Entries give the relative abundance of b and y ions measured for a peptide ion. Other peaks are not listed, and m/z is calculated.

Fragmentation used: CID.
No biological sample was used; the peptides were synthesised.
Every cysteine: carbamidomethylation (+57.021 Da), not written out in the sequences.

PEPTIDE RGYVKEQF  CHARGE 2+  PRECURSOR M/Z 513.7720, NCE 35
166.086 [70] (y1)
214.130 [10] (b2)
276.145 [330] (y4 2+)
294.145 [100] (y2)
367.203 [110] (b6 2+)
377.193 [100] (b3)
407.211 [40] (y6 2+)
423.187 [90] (y3)
431.233 [559] (b7 2+)
435.721 [40] (y7 2+)
476.262 [999] (b4)
551.282 [120] (y4)
604.357 [709] (b5)
650.351 [40] (y5)
733.399 [619] (b6)
813.414 [40] (y6)
861.458 [50] (b7)
870.436 [60] (y7)

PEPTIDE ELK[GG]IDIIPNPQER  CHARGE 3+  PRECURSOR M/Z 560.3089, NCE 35
243.134 [10] (b2)
265.140 [10] (y4 2+)
370.688 [999] (y6 2+)
413.737 [20] (b6 2+)
427.230 [90] (y7 2+)
470.279 [160] (b7 2+)
483.772 [10] (y8 2+)
485.272 [20] (b3)
529.273 [160] (y4)
541.285 [60] (y9 2+)
597.828 [20] (y10 2+)
598.356 [20] (b4)
643.316 [30] (y5)
713.383 [10] (b5)
718.896 [60] (y11 2+)
740.369 [729] (y6)
775.438 [10] (y12 2+)
826.467 [70] (b6)
939.551 [180] (b7)

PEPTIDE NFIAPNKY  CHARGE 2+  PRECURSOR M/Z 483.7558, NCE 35
182.081 [250] (y1)
261.140 [30] (y4 2+)
262.119 [470] (b2)
310.176 [140] (y2)
353.200 [20] (y6 2+)
375.203 [679] (b3)
393.219 [130] (b7 2+)
424.219 [100] (y3)
426.734 [70] (y7 2+)
446.240 [340] (b4)
521.272 [480] (y4)
543.293 [10] (b5)
592.309 [969] (y5)
657.336 [50] (b6)
705.393 [999] (y6)
785.430 [240] (b7)
852.461 [50] (y7)

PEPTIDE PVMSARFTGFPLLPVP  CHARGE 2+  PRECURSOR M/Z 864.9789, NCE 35
312.192 [110] (y3)
425.276 [20] (y4)
486.238 [20] (b5)
596.303 [20] (b11 2+)
635.413 [290] (y6)
642.339 [20] (b6)
652.845 [100] (b12 2+)
701.398 [20] (y13 2+)
709.387 [400] (b13 2+)
757.913 [70] (b14 2+)
782.481 [30] (y7)
807.447 [999] (b15 2+)
839.503 [30] (y8)
890.455 [50] (b8)
947.477 [20] (b9)
1094.545 [390] (b10)
1304.682 [60] (b12)
1417.766 [300] (b13)

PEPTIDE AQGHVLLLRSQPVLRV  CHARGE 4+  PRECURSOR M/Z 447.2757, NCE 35
200.103 [143] (b2)
292.200 [285] (y5 2+)
303.672 [95] (b6 2+)
360.214 [95] (b7 2+)
387.271 [523] (y3)
394.183 [95] (b4)
401.903 [95] (b11 3+)
434.254 [95] (b12 3+)
477.796 [143] (y8 2+)
486.340 [95] (y4)
493.252 [48] (b5)
510.659 [95] (y13 3+)
534.338 [951] (y9 2+)
572.353 [999] (y15 3+)
583.393 [190] (y5)
590.880 [856] (y10 2+)
602.352 [523] (b11 2+)
606.336 [48] (b6)
647.422 [380] (y11 2+)
696.956 [238] (y12 2+)

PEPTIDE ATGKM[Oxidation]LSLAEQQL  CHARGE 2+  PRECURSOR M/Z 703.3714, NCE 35
260.160 [120] (y2)
353.184 [30] (b7 2+)
358.208 [30] (b4)
388.219 [120] (y3)
445.244 [30] (b9 2+)
505.244 [40] (b5)
509.766 [50] (b10 2+)
517.262 [120] (y4)
573.795 [190] (b11 2+)
588.299 [450] (y5)
617.329 [170] (y11 2+)
618.328 [380] (b6)
637.824 [999] (b12 2+)
667.853 [80] (y12 2+)
788.415 [240] (y7)
818.444 [709] (b8)
889.481 [539] (b9)
901.499 [40] (y8)
1018.524 [320] (b10)
1048.534 [30] (y9)
1146.582 [300] (b11)
1233.651 [20] (y11)

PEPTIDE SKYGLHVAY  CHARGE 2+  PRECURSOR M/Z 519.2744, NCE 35
182.081 [180] (y1)
216.134 [250] (b2)
253.118 [220] (y2)
343.685 [80] (b6 2+)
352.187 [30] (y3)
379.198 [260] (b3)
393.219 [210] (b7 2+)
411.711 [40] (y7 2+)
428.737 [999] (b8 2+)
436.219 [30] (b4)
475.758 [60] (y8 2+)
489.246 [270] (y4)
549.303 [180] (b5)
602.330 [50] (y5)
659.351 [250] (y6)
686.362 [250] (b6)
785.430 [529] (b7)
822.414 [959] (y7)
856.468 [220] (b8)

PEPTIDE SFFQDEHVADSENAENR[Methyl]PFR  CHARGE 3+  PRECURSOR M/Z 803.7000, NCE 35
235.108 [34] (b2)
352.204 [102] (y5 2+)
382.176 [51] (b3)
419.240 [51] (y3)
509.265 [152] (y8 2+)
573.786 [34] (y9 2+)
589.357 [34] (y4)
617.302 [576] (y10 2+)
625.262 [34] (b5)
632.267 [34] (b11 2+)
674.816 [152] (y11 2+)
696.789 [34] (b12 2+)
703.400 [85] (y5)
710.334 [474] (y12 2+)
754.304 [51] (b6)
759.868 [322] (y13 2+)
789.329 [102] (b14 2+)
828.398 [457] (y14 2+)
891.363 [102] (b7)
892.919 [305] (y15 2+)
903.480 [17] (y7)
950.433 [999] (y16 2+)
990.432 [119] (b8)
995.930 [17] (b17 2+)
1014.462 [508] (y17 2+)
1017.522 [17] (y8)
1061.469 [68] (b9)
1087.996 [847] (y18 2+)
1117.990 [34] (b19 2+)
1176.496 [186] (b10)
1233.597 [68] (y10)

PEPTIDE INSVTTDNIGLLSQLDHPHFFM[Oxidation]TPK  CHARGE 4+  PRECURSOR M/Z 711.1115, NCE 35
228.134 [40] (b2)
315.166 [10] (b3)
414.235 [10] (b4)
571.952 [20] (y14 3+)
579.282 [20] (y9 2+)
628.654 [30] (y16 3+)
636.795 [20] (y10 2+)
693.337 [50] (y11 2+)
704.363 [10] (y18 3+)
742.705 [30] (y19 3+)
757.366 [30] (y12 2+)
776.388 [130] (y20 3+)
800.882 [110] (y13 2+)
810.070 [929] (y21 3+)
843.093 [270] (y22 3+)
857.424 [70] (y14 2+)
866.760 [310] (b23 3+)
872.104 [999] (y23 3+)
899.111 [20] (b24 3+)
910.118 [170] (y24 3+)
911.471 [10] (b17 2+)
913.967 [20] (y15 2+)
942.477 [140] (y16 2+)
999.019 [20] (y17 2+)
1056.041 [20] (y18 2+)
1113.554 [10] (y19 2+)
1164.078 [20] (y20 2+)
1214.602 [30] (y21 2+)

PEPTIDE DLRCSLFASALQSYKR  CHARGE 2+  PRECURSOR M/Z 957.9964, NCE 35
843.941 [20] (y14 2+)
865.489 [20] (y7)
892.435 [80] (b7)
900.483 [999] (y15 2+)
1023.558 [20] (y9)
1170.627 [30] (y10)
1283.711 [10] (y11)
1362.683 [10] (b12)
1370.743 [10] (y12)
1530.773 [20] (y13)
1740.874 [80] (b15)

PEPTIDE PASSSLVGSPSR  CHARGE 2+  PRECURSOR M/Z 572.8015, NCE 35
169.097 [40] (b2)
256.129 [80] (b3)
343.161 [50] (b4)
358.208 [20] (y7 2+)
359.204 [220] (y3)
401.725 [20] (y8 2+)
430.193 [60] (b5)
445.241 [30] (y9 2+)
446.236 [290] (y4)
488.757 [40] (y10 2+)
503.257 [999] (y5)
524.275 [50] (y11 2+)
543.277 [470] (b6)
602.326 [619] (y6)
642.346 [320] (b7)
699.367 [80] (b8)
715.410 [280] (y7)
786.399 [80] (b9)
802.442 [180] (y8)
889.474 [120] (y9)
970.484 [10] (b11)
976.506 [400] (y10)
1047.543 [60] (y11)

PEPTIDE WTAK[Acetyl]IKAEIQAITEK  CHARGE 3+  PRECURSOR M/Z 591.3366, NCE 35
276.155 [20] (y2)
288.134 [70] (b2)
345.195 [30] (y6 2+)
359.171 [10] (b3)
377.203 [70] (y3)
401.737 [60] (y7 2+)
485.771 [30] (b8 2+)
490.287 [80] (y4)
501.777 [10] (y9 2+)
529.277 [40] (b4)
542.313 [60] (b9 2+)
561.324 [160] (y5)
565.824 [90] (y10 2+)
606.343 [20] (b10 2+)
622.366 [120] (y11 2+)
641.861 [20] (b11 2+)
642.361 [60] (b5)
689.383 [190] (y6)
698.403 [10] (b12 2+)
707.419 [150] (y12 2+)
742.938 [999] (y13 2+)
770.456 [10] (b6)
793.462 [310] (y14 2+)
802.467 [80] (y7)
813.448 [90] (b14 2+)
931.509 [20] (y8)
970.536 [20] (b8)
1002.547 [30] (y9)

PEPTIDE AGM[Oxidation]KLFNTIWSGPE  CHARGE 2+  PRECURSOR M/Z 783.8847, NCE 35
245.113 [210] (y2)
276.101 [30] (b3)
302.135 [180] (y3)
389.167 [250] (y4)
389.699 [40] (b7 2+)
404.196 [50] (b4)
440.223 [10] (b8 2+)
517.280 [100] (b5)
575.246 [889] (y5)
589.805 [40] (b10 2+)
633.321 [80] (b11 2+)
646.338 [80] (y11 2+)
661.832 [50] (b12 2+)
664.349 [410] (b6)
688.330 [310] (y6)
710.358 [240] (b13 2+)
719.855 [80] (y12 2+)
748.366 [100] (y13 2+)
789.378 [30] (y7)
879.439 [200] (b8)
903.421 [290] (y8)
992.523 [999] (b9)
1050.489 [110] (y9)
1163.573 [60] (y10)
1178.603 [589] (b10)
1265.635 [300] (b11)
1291.668 [40] (y11)
1322.656 [310] (b12)